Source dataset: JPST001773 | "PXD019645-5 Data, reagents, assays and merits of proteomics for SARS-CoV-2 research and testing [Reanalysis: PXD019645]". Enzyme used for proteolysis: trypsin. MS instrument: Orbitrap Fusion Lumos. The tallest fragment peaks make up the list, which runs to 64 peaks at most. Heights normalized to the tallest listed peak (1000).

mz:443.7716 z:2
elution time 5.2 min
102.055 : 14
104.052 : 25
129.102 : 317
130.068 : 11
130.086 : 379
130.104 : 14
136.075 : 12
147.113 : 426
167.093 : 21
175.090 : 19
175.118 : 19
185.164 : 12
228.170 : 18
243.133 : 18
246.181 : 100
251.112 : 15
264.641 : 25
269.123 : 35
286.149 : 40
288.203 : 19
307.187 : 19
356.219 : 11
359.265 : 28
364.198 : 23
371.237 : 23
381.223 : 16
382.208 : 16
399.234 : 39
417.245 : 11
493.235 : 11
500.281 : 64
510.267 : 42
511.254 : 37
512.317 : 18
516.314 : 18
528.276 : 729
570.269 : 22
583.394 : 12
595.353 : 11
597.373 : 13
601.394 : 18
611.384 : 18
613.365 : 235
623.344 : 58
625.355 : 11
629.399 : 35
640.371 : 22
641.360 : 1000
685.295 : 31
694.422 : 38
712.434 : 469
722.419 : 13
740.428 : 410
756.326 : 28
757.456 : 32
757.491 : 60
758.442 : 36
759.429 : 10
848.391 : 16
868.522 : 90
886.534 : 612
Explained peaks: y(1)+ 147.113 | y(2)+ 246.181 | y(3)+ 359.265 | y(5)+ 601.394 | y(6)+ 757.491 | b(2)+ 286.149 | b(3)+ 399.234 | b(4)+ 528.276 | b(4)++ 264.641 | b(5)+ 641.360 | b(6)+ 740.428 | y(1)-H2O+ 129.102 | y(1)-NH3+ 130.086 | y(2)-H2O+ 228.170 | b(2)-NH3+ 269.123 | b(3)-H2O+ 381.223 | b(3)-NH3+ 382.208 | b(4)-H2O+ 510.267 | b(4)-NH3+ 511.254 | b(5)-H2O+ 623.344 | b(6)-H2O+ 722.419 | a(1)+ 102.055 | a(3)+ 371.237 | a(4)+ 500.281 | a(5)+ 613.365 | a(6)+ 712.434 | precursor+ 886.534 | int. LE 243.133 | int. LEL 356.219 | int. RLEL 512.317 | y(1)-H2O+ 13C 130.104
Top candidate: ERLELVK
ID confidence: firm
Mods: none
Elemental formula: C39H71N11O12
Share of listed intensity explained: 89%
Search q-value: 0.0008
Measured neutral mass: 885.529 Da
Stretches of unproven order: none